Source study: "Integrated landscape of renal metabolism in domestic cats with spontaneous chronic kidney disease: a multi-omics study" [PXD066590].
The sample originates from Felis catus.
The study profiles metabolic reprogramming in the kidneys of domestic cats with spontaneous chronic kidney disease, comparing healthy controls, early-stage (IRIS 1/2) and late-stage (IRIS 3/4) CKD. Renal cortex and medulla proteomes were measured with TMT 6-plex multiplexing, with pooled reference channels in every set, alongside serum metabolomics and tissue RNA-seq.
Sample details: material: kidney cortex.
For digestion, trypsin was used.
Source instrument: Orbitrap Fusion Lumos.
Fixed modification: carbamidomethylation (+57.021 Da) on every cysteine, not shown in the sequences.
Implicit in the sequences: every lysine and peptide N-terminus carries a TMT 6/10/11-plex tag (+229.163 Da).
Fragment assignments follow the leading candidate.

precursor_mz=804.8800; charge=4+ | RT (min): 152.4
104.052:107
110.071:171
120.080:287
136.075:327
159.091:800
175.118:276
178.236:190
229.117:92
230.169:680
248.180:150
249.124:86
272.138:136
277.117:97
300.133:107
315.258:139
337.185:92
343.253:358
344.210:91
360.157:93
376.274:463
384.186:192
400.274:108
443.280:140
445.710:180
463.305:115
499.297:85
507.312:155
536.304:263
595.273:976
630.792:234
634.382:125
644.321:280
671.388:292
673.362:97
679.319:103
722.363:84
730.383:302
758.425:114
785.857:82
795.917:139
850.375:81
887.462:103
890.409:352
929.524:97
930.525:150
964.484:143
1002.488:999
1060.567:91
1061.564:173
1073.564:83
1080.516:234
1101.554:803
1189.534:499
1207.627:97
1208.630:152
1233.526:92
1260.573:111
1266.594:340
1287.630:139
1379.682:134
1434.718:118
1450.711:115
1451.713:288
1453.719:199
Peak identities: 376.27 -> y1+ +K, 536.30 -> y2+ +C, 673.36 -> y3+ +H, 337.19 -> y3++, 730.38 -> y4+ +G, 890.41 -> y5+ +C, 445.71 -> y5++, 1189.53 -> y7+ +PW[Oxidation], 595.27 -> y7++, 1260.57 -> y8+ +A, 630.79 -> y8++, 785.86 -> y10++ +FY, 850.38 -> y11++ +E, 344.21 -> b1+ +N, 443.28 -> b2+ +V, 671.39 -> b4+ +LD, 758.43 -> b5+ +S, 887.46 -> b6+ +E, 1002.49 -> b7+ +D, 1101.55 -> b8+ +V, 1287.63 -> b9+ +W, 1073.56 -> a8+, 229.12 -> internal-LD, 249.12 -> internal-EF-CO, 272.14 -> internal-PW[Oxidation]-CO, 277.12 -> internal-EF, 300.13 -> internal-PW[Oxidation], 360.16 -> internal-MVE, 104.05 -> immonium M, 110.07 -> immonium H, 120.08 -> immonium F, 136.08 -> immonium Y, 159.09 -> immonium W, 230.17 -> whole tag
Peptide call: NVLDSEDVWMVEFYAPW[Oxidation]CGHCK (90%); else NVLDSEDVWMVEFYAP[Oxidation]WCGHCK (10%)
Formula: C139[13C]8H212N32[15N]2O41S3
Calculated monoisotopic mass: 3215.4920 Da
Precursor error: -0.4 ppm
Intensity explained: 66%
Measured neutral mass: 3215.491 Da
Stretches of unproven order: L3-D4, M10-V11, F13-Y14, P16-W17